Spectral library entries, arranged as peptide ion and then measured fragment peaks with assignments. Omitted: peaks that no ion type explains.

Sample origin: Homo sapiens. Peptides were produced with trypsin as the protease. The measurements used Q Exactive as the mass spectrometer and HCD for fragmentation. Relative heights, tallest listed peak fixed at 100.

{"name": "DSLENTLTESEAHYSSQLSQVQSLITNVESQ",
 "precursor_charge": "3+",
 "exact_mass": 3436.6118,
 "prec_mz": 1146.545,
 "peakList": [[243.134, 23, "LE internal"], [297.156, 17, "SQV-H2O internal"], [298.139, 68, "b3-H2O"], [311.171, 31, "NTL-H2O internal"], [315.166, 81, "SQV internal"], [316.147, 36, "b3"], [329.181, 44, "NTL internal"], [343.161, 33, "NVE internal"], [345.140, 100, "y3-H2O"], [363.150, 77, "y3"], [427.182, 32, "b4-H2O"], [428.250, 43, "LSQV internal"], [444.208, 84, "y4-H2O"], [445.193, 47, "b4"], [462.220, 33, "y4"], [531.243, 28, "a5"], [559.232, 20, "b5"], [576.262, 28, "y5"], [642.271, 49, "b6-H2O"], [643.253, 26, "b6-NH3"], [659.295, 21, "y6-H2O"], [660.284, 66, "b6"], [677.309, 69, "y6"], [755.357, 44, "b7-H2O"], [756.346, 29, "b7-NH3"], [773.363, 36, "b7"], [790.399, 32, "y7"], [857.384, 18, "b8-NH3"], [874.403, 17, "b8"], [938.409, 26, "b17-NH3++"], [985.439, 23, "b9-H2O"], [990.506, 18, "y9"], [994.952, 25, "b18-NH3++"], [1003.452, 44, "b9"], [1038.470, 17, "b19-NH3++"], [1101.540, 21, "y10-NH3"], [1102.492, 33, "b20-NH3++"], [1118.558, 23, "y10"], [1151.533, 16, "b21-H2O++"], [1152.026, 29, "b21-NH3++"], [1160.535, 38, "b21++"], [1201.532, 17, "b11-H2O"], [1216.056, 18, "b22-NH3++"], [1316.126, 20, "b24-NH3++"], [1427.638, 18, "b13"], [1590.684, 24, "b14"], [1677.735, 35, "b15"], [1892.816, 27, "b17"], [2005.918, 45, "b18"], [2092.934, 16, "b19"], [2320.070, 23, "b21"]]}
Confidence: 99%